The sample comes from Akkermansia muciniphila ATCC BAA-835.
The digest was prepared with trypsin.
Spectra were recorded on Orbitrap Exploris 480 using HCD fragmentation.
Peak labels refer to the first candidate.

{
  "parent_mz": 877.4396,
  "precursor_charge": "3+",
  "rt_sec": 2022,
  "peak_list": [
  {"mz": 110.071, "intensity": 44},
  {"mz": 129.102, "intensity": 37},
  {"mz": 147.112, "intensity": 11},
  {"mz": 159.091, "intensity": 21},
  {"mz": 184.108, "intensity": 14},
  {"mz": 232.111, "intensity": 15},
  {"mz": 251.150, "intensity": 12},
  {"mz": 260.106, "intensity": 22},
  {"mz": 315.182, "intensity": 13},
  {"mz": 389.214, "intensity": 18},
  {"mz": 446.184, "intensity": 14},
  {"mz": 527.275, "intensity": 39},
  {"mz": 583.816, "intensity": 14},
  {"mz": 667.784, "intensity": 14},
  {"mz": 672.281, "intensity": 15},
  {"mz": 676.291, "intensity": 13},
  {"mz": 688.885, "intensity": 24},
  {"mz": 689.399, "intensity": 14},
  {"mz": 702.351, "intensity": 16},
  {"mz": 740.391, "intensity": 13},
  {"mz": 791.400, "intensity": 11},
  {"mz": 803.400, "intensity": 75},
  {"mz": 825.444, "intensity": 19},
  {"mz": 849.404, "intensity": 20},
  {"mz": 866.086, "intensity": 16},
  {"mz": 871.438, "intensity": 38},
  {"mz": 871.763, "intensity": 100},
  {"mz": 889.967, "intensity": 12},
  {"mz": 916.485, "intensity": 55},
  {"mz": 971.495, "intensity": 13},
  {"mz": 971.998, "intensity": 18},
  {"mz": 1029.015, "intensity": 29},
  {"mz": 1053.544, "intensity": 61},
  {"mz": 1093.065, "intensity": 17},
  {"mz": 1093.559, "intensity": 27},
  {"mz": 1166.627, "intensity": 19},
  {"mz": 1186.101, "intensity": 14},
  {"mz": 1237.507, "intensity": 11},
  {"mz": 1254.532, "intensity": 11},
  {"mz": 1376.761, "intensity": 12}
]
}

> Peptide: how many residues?
A total of 22 residues.

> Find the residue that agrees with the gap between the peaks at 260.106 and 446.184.
The residue mass of tryptophan (W) is 186.079, which matches the gap of 186.078.

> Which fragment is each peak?
147.11 (y1) | 389.21 (y3) | 702.35 (y6) | 803.40 (y7) | 916.49 (y8) | 1053.54 (y9) | 527.28 (y9++) | 1166.63 (y10) | 583.82 (y10++) | 1376.76 (y12) | 688.89 (y12++) | 740.39 (y13++) | 825.44 (y15++) | 889.97 (y16++) | 971.50 (y17++) | 1029.02 (y18++) | 1093.07 (y19++) | 1186.10 (y20++) | 260.11 (b2) | 446.18 (b3) | 1254.53 (b10) | 676.29 (b11++) | 129.10 (y1-H2O) | 672.28 (b5-NH3) | 1237.51 (b10-NH3) | 667.78 (b11-NH3++) | 232.11 (a2) | 871.44 (p-H2O+++) | 871.76 (p-NH3+++) | 251.15 (internal IH) | 315.18 (internal WK) | 110.07 (H immonium) | 159.09 (W immonium) | 972.00 (y17++ isotope) | 1093.56 (y19++ isotope)

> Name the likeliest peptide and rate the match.
  QMWKDYEGICPIIHITNAQNQK (probable)

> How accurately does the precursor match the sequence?
Error in ppm: +7.2 (calculated m/z 877.4333).

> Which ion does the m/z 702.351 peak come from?
mz=702.351; ion=y6; description=the last 6 residues (NAQNQK), charge 1+

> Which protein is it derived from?
Alpha-glucan phosphorylase (Amuc_0235, B2UMC9), residues 282 to 303.

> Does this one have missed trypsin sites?
1 (after K4).